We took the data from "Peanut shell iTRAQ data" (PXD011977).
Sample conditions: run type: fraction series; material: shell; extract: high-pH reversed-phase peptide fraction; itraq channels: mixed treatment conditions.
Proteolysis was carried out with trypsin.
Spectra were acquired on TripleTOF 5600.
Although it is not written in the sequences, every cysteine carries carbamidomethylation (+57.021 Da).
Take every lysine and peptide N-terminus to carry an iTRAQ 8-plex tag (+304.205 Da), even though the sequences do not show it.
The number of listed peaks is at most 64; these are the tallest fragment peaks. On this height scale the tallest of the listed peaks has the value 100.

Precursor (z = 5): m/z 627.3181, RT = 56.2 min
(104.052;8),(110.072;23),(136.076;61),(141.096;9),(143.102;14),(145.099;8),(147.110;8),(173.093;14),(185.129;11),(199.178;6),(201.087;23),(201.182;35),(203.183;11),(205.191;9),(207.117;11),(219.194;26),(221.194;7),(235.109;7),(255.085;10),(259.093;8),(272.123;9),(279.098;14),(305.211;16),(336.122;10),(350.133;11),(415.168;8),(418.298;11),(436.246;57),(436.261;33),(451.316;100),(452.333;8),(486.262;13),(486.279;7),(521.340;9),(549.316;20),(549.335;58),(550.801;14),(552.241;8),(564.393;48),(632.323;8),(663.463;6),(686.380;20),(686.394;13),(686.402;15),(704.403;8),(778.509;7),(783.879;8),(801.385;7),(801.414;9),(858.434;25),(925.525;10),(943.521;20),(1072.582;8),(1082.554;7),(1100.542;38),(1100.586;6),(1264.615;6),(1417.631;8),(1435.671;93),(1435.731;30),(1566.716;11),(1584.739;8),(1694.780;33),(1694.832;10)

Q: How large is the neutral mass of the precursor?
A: Evaluating 5 × (m/z − 1.00728) gives 3131.554 Da.

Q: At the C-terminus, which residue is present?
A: It is lysine (K).

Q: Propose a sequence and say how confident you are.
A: MIHN[Deamidated]GIEYGDMQLIAEAYDVLK
Probability correct: 99%

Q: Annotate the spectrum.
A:
104.052 → M immonium
110.072 → H immonium
136.076 → Y immonium
173.093 → int(AE-CO)
185.129 → int(IA)
201.087 → int(AE)
235.109 → int(AY)
272.123 → int(AEA)
279.098 → int(YD)
305.211 → tag ion
350.133 → int(EYG)
436.246 → b1
451.316 → y1
486.262 → b6 2+
521.340 → a2
549.335 → b2
564.393 → y2
632.323 → b8 2+
663.463 → y3
686.394 → b3
778.509 → y4
783.879 → b11 2+
801.414 → b4
858.434 → b5
1082.554 → b7-H2O
1100.586 → b7
1435.671 → b10
1566.716 → b11
1694.780 → b12

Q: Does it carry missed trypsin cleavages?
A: None.

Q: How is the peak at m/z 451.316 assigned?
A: The identity of the m/z 451.316 peak is y1: the last residue (K), charge 1+.

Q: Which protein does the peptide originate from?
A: 6-phosphogluconate dehydrogenase, decarboxylating (Ahy_A10g047332, A0A445B2A8), residues 204 to 225; number of other genes with the same peptide: 2.